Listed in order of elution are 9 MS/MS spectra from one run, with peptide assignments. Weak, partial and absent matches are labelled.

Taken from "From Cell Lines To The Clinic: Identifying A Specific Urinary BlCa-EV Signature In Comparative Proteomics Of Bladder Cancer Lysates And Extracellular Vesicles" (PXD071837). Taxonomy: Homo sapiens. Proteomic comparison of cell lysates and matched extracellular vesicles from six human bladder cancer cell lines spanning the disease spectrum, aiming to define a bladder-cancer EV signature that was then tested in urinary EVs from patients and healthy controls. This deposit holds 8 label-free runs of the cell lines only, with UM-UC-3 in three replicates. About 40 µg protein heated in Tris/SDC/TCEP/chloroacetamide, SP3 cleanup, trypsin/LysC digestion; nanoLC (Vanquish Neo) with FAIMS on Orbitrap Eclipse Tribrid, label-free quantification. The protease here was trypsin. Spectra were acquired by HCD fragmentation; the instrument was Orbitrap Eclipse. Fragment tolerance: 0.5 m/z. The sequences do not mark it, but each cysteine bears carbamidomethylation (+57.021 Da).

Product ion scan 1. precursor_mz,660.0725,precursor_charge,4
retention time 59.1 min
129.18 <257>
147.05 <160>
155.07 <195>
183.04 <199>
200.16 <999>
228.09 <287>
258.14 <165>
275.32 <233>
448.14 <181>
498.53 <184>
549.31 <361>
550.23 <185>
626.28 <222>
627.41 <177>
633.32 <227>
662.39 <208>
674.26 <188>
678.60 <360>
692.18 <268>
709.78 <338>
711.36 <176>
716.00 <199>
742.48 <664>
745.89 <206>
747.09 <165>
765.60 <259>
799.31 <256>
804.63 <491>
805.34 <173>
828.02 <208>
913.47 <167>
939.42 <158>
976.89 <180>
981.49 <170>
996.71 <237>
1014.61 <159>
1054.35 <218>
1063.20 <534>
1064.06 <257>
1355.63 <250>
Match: NIDGIGDQEVIKPEN(deam)GEHQDSTLK
Certainty: 95%
Other possibilities: n/a
Molecular formula: C110H177N31O44; Residues the ladder does not order: N1-I2, D3-I5, G6-D7, Q8-V10, P13-N15, G16-D20, S21-L23
Marked peaks:
y1-H2O: 129.18
y1: 147.05
a2: 200.16
b2: 228.09
y4: 448.14
b12-NH3++ or b12-H2O++: 633.32
y6-NH3: 674.26
y12++: 678.60
y13++: 742.48
b14-H2O++: 745.89
y14++: 799.31
y8-H2O: 939.42
y17++: 976.89
y9: 1014.61
y19++: 1063.20
y12: 1355.63

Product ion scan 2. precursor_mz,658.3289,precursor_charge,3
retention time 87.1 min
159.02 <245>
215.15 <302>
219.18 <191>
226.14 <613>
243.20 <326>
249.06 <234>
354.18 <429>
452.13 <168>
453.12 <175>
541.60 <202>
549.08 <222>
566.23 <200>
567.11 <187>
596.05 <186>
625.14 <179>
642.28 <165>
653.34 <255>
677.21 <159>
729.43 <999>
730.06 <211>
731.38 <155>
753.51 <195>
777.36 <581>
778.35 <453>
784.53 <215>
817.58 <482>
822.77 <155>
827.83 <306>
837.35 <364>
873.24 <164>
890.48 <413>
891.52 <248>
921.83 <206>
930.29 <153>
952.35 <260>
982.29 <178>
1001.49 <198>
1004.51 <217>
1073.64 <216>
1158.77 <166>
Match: EHWLYPQQITTNQWK selected as M+1
Certainty: 75%
Other possibilities: another sequence or form [25%]
Marked peaks:
imm(W): 159.02
b2-H2O: 249.06
b3: 453.12
b8++: 541.60
b4: 566.23
b5: 729.43
y6: 777.36
y7: 890.48
y7 isotope: 891.52
y14++: 921.83
y8-NH3: 1001.49

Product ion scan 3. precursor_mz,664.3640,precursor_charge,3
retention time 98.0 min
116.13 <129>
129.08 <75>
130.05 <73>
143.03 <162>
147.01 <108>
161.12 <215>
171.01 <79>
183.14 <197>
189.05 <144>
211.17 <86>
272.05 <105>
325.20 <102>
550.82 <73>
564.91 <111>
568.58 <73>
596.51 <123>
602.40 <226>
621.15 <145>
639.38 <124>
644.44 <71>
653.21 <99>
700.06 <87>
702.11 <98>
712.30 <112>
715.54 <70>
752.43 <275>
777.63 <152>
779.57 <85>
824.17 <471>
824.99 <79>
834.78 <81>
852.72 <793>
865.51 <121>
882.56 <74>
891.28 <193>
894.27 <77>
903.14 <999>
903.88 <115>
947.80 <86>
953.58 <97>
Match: PLNLSVGALHNCPAISLSK
Certainty: 99%
Other possibilities: n/a
Molecular formula: C87H147N25O26S; Residues the ladder does not order: S5-A8, H10-C12, P13-I15, S16-S18
Marked peaks:
y1-H2O: 129.08
y1: 147.01
a2: 183.14
b2: 211.17
b3: 325.20
y7: 715.54
b8: 752.43
y15++: 777.63
b15++: 779.57
b9: 865.51
y17++: 891.28
y18++: 947.80

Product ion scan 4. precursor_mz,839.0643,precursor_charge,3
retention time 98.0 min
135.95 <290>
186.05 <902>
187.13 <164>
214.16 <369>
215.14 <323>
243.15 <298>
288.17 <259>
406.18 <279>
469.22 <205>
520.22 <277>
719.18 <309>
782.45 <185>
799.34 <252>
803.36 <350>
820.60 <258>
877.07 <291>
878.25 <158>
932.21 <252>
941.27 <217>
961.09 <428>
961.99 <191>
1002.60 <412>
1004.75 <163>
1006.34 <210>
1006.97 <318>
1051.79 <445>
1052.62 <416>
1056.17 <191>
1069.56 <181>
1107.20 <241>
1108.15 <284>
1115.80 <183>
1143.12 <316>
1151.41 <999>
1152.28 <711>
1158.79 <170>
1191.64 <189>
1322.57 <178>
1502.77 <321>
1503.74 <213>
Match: not identified

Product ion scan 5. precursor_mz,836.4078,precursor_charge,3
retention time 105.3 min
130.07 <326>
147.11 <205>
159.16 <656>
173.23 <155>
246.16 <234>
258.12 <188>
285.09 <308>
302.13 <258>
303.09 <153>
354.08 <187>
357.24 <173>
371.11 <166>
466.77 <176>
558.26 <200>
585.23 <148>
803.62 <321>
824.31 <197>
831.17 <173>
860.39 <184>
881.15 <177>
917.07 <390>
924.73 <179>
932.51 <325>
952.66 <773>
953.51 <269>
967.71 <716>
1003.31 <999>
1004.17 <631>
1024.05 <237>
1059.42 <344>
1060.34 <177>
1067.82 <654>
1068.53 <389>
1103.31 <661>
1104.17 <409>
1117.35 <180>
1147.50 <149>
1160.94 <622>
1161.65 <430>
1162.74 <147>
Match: WDSLTGQLSDRCDWIDQAIVK selected as M+1
Certainty: 99%
Other possibilities: n/a
Molecular formula: C109H168N30O36S; Residues the ladder does not order: G6-Q7, S9-D16, Q17-I19
Marked peaks:
y1-NH3: 130.07
y1: 147.11
imm(W): 159.16
y2: 246.16
b2: 302.13
b3-H2O: 371.11
y5: 558.26
b5-H2O: 585.23
y13++: 803.62
y14++: 860.39
y16++: 952.66
y17++: 1003.31
y18++: 1059.42
y19++: 1103.31
y20++: 1160.94

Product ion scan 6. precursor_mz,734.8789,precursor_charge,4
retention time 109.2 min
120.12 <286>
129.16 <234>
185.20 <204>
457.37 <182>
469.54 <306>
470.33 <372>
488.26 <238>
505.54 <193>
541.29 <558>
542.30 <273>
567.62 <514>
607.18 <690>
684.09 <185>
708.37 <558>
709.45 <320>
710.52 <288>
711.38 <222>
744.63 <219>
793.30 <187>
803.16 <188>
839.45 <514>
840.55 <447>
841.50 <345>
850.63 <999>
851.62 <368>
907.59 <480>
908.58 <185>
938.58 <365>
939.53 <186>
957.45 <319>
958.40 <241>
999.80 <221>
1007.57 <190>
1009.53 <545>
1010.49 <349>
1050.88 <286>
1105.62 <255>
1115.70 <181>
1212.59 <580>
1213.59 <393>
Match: HN(deam)LITEMVALNPDFKPPADYKPPATR
Certainty: 45%
Other possibilities: HNLITEMVALN(deam)PDFKPPADYKPPATR [30%]; another sequence or form [25%]
Same sequence; the site is what is uncertain.
Marked peaks for the first candidate:
imm(F): 120.12
b8++: 470.33
b9++: 505.54
y5: 541.29
y15+++: 567.62
y13++: 744.63
y15++: 850.63
y16++: 907.59
y18++: 999.80
b10-H2O or y20-H2O++: 1105.62
y10: 1115.70
y11: 1212.59
y11 isotope: 1213.59

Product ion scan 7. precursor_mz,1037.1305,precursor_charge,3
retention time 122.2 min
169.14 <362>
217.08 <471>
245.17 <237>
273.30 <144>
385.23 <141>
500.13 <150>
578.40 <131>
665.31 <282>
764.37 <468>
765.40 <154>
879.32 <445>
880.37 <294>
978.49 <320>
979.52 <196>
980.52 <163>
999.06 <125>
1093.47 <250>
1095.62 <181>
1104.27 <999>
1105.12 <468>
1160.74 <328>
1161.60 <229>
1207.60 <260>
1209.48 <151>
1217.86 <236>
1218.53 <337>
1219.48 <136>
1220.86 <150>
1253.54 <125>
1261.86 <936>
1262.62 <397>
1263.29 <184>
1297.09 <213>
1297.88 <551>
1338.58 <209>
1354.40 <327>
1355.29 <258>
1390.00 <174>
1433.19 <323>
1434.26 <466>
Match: LMSANASDLPLSIECFMNDVDVSGTMNR, carrying a sodium ion in place of a proton (+21.982 Da) at an undetermined site
Certainty: 90%
Other possibilities: n/a
Marked peaks:
a2: 217.08
b2: 245.17
b4-H2O: 385.23
b5-NH3: 500.13
y5: 578.40
y6: 665.31
y7: 764.37
y7 isotope: 765.40
y8: 879.32
y8 isotope: 880.37
y9: 978.49
y9 isotope: 979.52
y17++: 999.06
y10: 1093.47
b11-H2O or y19-NH3++: 1095.62
y19++: 1104.27
y20++: 1160.74
y11: 1207.60
y21-NH3++ or y21-H2O++: 1209.48
y21++: 1218.53
y22++: 1261.86
y23++: 1297.09
y12: 1338.58
y24++: 1354.40
y25++: 1390.00
y26++: 1433.19

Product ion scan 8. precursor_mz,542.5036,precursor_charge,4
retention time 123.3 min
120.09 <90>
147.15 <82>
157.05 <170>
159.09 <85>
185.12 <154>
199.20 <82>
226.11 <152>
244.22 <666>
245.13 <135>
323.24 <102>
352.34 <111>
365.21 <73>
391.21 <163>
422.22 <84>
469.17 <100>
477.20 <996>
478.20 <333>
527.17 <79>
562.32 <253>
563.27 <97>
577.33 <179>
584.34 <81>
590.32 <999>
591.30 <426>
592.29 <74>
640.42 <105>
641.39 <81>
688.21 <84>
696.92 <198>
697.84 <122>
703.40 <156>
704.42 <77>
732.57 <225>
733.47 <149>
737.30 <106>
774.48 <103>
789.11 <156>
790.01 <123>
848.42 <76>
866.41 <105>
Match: EGGEESANLDFMLALSLQNE
Certainty: 60%
Other possibilities: another sequence or form [40%]
Marked peaks:
imm(F): 120.09
a2: 159.09
b3-H2O: 226.11
b3: 244.22
y5: 590.32
y5 isotope: 591.30
y6: 703.40
y6 isotope: 704.42
y7: 774.48

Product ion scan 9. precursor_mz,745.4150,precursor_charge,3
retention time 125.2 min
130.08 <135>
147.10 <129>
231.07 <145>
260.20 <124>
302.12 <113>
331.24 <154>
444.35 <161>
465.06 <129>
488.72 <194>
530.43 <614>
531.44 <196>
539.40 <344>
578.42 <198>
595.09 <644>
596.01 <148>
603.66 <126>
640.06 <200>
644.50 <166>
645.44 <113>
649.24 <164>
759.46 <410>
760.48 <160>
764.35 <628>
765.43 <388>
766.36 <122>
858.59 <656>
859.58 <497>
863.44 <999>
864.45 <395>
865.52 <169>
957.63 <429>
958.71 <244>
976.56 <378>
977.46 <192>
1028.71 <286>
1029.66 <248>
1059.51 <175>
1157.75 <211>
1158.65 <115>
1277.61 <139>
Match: (fo)-VHAELADVLTEAVVDSILAIK
Certainty: 50%
Other possibilities: another sequence or form [50%]
Marked peaks:
y1-NH3: 130.08
y1: 147.10
y2: 260.20
y3: 331.24
y4: 444.35
b9++: 488.72
b10-H2O++: 530.43
b10++ or y5-H2O: 539.40
b5: 578.42
b11-H2O++: 595.09
b11++: 603.66
y6: 644.50
b6: 649.24
y7: 759.46
y7 isotope: 760.48
b7: 764.35
b7 isotope: 765.43
y8: 858.59
b8: 863.44
b8 isotope: 864.45
y9: 957.63
y9 isotope: 958.71
b9: 976.56
b9 isotope: 977.46
y10: 1028.71
b10-H2O: 1059.51
y11: 1157.75
y11 isotope: 1158.65
b12: 1277.61